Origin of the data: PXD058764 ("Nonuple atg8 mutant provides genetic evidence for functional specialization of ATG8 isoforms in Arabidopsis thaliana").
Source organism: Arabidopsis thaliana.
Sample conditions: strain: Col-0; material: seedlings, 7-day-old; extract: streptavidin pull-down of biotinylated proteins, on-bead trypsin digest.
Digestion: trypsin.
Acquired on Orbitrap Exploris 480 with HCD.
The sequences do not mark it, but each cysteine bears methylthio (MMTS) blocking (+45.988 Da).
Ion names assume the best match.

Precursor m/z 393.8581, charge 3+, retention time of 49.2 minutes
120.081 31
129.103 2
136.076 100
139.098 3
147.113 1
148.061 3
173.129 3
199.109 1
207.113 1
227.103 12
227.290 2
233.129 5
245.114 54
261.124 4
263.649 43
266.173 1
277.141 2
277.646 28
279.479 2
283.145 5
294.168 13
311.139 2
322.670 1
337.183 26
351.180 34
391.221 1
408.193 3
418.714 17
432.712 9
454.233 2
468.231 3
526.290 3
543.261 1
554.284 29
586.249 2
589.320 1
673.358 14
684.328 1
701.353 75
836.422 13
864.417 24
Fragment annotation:
mz,ion
148.06,y1
245.11,y2
294.17,b2
391.22,b3
554.28,b4
277.65,b4++
701.35,b5
351.18,b5++
864.42,b6
432.71,b6++
468.23,b7++
227.10,y2-H2O
277.14,b2-NH3
684.33,b5-NH3
266.17,a2
526.29,a4
673.36,a5
836.42,a6
233.13,internal PY-CO
261.12,internal PY
283.15,internal YF-CO
311.14,internal YF
408.19,internal PYF
120.08,imm(F)
136.08,imm(Y)
Possible sequences: {"RHPYFYAPE": 0.99}
PTMs: none; Theoretical neutral mass: 1178.5509 Da; Error: +1.3 ppm; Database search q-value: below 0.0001; Measured neutral mass: 1178.552 Da; Specificity: one end was not made by the enzyme